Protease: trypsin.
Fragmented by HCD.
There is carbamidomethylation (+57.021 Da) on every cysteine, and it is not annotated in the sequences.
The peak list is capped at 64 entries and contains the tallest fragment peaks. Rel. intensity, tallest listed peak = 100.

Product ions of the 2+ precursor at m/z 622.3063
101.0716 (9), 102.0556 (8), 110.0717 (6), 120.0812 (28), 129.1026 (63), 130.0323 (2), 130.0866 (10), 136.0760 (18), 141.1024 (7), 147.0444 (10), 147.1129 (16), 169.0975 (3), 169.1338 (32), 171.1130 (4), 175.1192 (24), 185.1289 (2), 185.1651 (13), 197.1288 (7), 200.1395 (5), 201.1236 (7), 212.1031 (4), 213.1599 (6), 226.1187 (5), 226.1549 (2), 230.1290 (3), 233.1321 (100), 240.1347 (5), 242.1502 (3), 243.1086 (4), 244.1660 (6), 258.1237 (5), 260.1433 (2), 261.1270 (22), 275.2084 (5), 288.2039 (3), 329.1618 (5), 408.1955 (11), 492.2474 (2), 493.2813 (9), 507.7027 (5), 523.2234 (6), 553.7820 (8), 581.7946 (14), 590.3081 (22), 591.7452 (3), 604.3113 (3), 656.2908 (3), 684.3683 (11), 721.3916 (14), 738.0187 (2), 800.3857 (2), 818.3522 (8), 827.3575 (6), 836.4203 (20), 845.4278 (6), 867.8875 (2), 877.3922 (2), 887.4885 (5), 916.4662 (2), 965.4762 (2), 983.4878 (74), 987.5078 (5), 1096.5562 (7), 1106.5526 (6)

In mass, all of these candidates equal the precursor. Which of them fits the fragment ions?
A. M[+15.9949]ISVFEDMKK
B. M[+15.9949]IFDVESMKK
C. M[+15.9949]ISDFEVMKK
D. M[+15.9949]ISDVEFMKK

B: M[+15.9949]IFDVESMKK.

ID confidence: 99%
Marked peaks:
a2+	233.1321
y8+	983.4878
y1-H2O+	129.1026
Imm-F	120.0812
parent-CH4SO++	590.3081
b2+	261.1270
y7+	836.4203
y1+	147.1129
y6+	721.3916
b3+	408.1955
y1-NH3+	130.0866
y4+	493.2813
Imm-E	102.0556
b2-CH4SO+	197.1288
b4+	523.2234
y2+	275.2084
y5-H2O+	604.3113
y8++	492.2474
y8-H2O+	965.4762
MK internal	260.1433